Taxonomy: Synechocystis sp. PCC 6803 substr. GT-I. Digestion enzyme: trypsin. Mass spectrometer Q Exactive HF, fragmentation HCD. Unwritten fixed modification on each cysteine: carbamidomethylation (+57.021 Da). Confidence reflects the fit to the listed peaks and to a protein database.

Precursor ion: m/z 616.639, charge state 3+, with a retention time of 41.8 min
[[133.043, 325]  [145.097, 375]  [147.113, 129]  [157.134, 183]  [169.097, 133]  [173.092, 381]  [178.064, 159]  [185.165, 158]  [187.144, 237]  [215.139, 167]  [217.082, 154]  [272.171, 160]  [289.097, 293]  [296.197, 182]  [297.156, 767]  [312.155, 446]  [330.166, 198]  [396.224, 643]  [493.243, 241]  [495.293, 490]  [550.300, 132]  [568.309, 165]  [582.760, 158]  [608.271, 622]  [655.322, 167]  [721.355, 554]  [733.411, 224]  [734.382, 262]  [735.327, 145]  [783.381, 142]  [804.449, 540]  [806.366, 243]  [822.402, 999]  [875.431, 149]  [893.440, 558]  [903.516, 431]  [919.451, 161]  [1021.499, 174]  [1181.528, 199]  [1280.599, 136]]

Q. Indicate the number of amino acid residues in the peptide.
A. 17 amino acid residues.

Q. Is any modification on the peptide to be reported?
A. None to report.

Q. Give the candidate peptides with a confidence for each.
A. ATPAQVVCQATIDNTMK 99%

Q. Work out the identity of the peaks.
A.
mz,ion
822.402,y_7
297.156,internal-PAQ
396.224,internal-PAQV
608.271,y_5
893.440,y_8
721.355,y_6
495.293,internal-PAQVV
312.155,internal-TID-H2O
173.092,b_2
145.097,a_2
133.043,imm(C(cam))
289.097,internal-CQ
493.243,y_4
187.144,internal-TI-CO
1181.528,y_10
330.166,internal-TID
1021.499,y_9
655.322,internal-PAQVVC
215.139,internal-TI
568.309,b_6
582.760,y_10-NH3^2
875.431,y_8-H2O
1280.599,y_11
169.097,internal-PA
550.300,b_6-H2O
147.113,y_1

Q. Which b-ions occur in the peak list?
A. b2 and b6.

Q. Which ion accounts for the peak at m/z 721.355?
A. Ion y_6 is the peak at m/z 721.355: the last 6 residues (IDNTMK), charge 1+.